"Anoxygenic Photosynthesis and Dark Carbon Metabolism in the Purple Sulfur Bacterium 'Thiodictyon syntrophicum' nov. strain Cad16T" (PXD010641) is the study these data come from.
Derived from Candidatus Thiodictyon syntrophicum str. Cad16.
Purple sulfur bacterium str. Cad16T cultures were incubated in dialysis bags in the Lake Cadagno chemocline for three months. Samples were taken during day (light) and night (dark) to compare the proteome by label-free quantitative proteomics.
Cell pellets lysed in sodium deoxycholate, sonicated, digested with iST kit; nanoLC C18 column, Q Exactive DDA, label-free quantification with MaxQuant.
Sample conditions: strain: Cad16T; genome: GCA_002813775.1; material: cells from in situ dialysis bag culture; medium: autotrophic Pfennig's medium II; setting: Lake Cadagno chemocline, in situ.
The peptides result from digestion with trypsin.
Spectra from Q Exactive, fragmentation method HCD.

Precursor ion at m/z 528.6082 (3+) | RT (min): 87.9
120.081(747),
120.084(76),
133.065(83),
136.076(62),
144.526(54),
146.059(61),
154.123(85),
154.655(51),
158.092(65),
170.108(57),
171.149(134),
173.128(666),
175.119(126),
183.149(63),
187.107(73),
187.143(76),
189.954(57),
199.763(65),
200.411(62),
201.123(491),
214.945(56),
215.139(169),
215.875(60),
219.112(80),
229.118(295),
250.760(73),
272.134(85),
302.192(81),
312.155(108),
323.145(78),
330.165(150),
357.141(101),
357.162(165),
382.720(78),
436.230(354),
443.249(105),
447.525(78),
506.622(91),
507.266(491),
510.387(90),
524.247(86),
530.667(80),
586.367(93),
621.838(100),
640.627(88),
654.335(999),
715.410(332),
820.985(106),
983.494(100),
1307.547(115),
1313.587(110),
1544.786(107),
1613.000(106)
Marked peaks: 120.081 imm. F, 158.092 y1-NH3, 173.128 a2, 175.119 y1, 187.143 internal TL-CO, 201.123 b2, 215.139 internal TL, 219.112 internal FA, 229.118 internal VE, 272.134 y2-NH3, 312.155 b3-H2O, 330.165 b3, 436.230 y3, 443.249 b4, 507.266 y4, 654.335 y5, 983.494 y8
Candidate peptides:
- TVELSADTLFAFNR | 99%
Calculated monoisotopic mass: 1582.7991 Da; Cleavages seen: 8 of 13; Protein match: OmpA-like domain-containing protein (THSYN_05430, A0A2K8U4C5); Residues: 226-239; Organism: Candidatus Thiodictyon; Precursor neutral mass: 1582.803 Da